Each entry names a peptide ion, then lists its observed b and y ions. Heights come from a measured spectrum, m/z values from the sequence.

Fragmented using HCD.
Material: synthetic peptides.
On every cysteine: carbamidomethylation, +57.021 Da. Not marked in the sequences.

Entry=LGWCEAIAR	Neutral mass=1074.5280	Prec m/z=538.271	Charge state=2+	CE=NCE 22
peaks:
{171.1128, 70} b2;{175.1190, 70} y1
{246.1561, 150} y2;{357.1921, 170} b3
{359.2401, 100} y3;{360.1789, 20} y6²⁺
{430.2773, 160} y4;{453.2185, 999} y7²⁺
{481.7293, 140} y8²⁺;{517.2228, 80} b4
{559.3198, 300} y5;{646.2654, 40} b5
{717.3025, 70} b6;{719.3505, 709} y6
{830.3865, 60} b7;{901.4236, 40} b8
{905.4298, 160} y7;{962.4512, 420} y8

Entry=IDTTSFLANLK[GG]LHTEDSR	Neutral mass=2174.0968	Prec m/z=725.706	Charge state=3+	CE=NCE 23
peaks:
{229.1183, 380} b2;{262.1510, 370} y2
{330.1660, 140} b3;{372.6672, 30} y6²⁺
{431.2137, 70} b4;{550.2782, 100} y8²⁺
{606.8202, 60} y9²⁺;{607.2682, 30} y5
{663.8417, 330} y10²⁺;{665.3141, 120} b6
{699.3602, 899} y11²⁺;{744.3271, 70} y6
{755.9023, 849} y12²⁺;{778.3981, 90} b7
{829.4365, 799} y13²⁺;{857.4112, 50} y7
{872.9525, 999} y14²⁺;{923.4763, 569} y15²⁺
{957.4838, 280} b16²⁺;{974.0002, 839} y16²⁺
{1031.5137, 500} y17²⁺

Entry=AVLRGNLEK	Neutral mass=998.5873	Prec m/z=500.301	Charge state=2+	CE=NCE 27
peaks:
{147.1128, 629} y1;{171.1128, 260} b2
{276.1554, 160} y2;{362.7269, 60} b7²⁺
{389.2395, 50} y3;{415.2481, 90} y7²⁺
{427.2481, 50} b8²⁺;{440.2980, 50} b4
{464.7823, 30} y8²⁺;{560.3038, 50} y5
{611.3624, 160} b6;{716.4050, 40} y6
{724.4464, 539} b7;{829.4890, 200} y7
{853.4890, 999} b8

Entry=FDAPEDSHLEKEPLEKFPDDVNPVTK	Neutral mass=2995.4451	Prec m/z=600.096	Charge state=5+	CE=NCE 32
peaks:
{147.1128, 120} y1;{222.6445, 90} y4²⁺
{248.1605, 340} y2;{263.1026, 999} b2
{279.6659, 20} y5²⁺;{334.1397, 130} b3
{347.2289, 30} y3;{444.2816, 460} y4
{492.7535, 390} y9²⁺;{533.6190, 190} y14³⁺
{558.3246, 230} y5;{619.3315, 30} y16³⁺
{630.3351, 70} y11²⁺;{657.3930, 110} y6
{662.3457, 120} y17³⁺;{694.8564, 60} y12²⁺
{745.7267, 20} y19³⁺;{751.3985, 60} y13²⁺
{772.4199, 140} y7;{774.7374, 30} y20³⁺
{799.9249, 350} y14²⁺;{813.0797, 60} y21³⁺
{856.0939, 150} y22³⁺;{864.4462, 40} y15²⁺
{887.4469, 130} y8;{888.4448, 220} y23³⁺
{928.4937, 50} y16²⁺;{984.4996, 699} y9
{993.0150, 30} y17²⁺;{1131.5681, 180} y10
{1259.6631, 40} y11;{1388.7056, 20} y12

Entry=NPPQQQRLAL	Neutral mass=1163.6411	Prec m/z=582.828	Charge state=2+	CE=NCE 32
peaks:
{132.1019, 140} y1;{203.1390, 30} y2
{212.1030, 100} b2;{309.1557, 20} b3
{472.3242, 60} y4;{477.2800, 320} y8²⁺
{517.2805, 50} b9²⁺;{525.8063, 899} y9²⁺
{600.3828, 110} y5;{728.4413, 180} y6
{856.4999, 190} y7;{953.5527, 999} y8

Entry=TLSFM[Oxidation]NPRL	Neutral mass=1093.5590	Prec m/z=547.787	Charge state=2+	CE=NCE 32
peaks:
{215.1390, 270} b2;{288.2030, 10} y2
{302.1711, 50} b3;{323.6707, 20} y5²⁺
{385.2558, 150} y3;{397.2049, 50} y6²⁺
{440.7209, 20} y7²⁺;{497.2629, 10} y8²⁺
{499.2987, 190} y4;{646.3341, 260} y5
{793.4025, 180} y6;{880.4346, 999} y7
{993.5186, 10} y8

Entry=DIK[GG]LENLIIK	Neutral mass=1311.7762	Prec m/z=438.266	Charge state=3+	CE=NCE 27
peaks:
{147.1128, 609} y1;{229.1183, 290} b2
{260.1969, 529} y2;{373.2809, 420} y3
{471.2562, 509} b3;{486.3650, 210} y4
{542.8398, 999} y8²⁺;{584.3402, 130} b4
{600.4079, 729} y5;{729.4505, 689} y6
{827.4258, 110} b6;{842.5346, 310} y7
{940.5098, 110} b7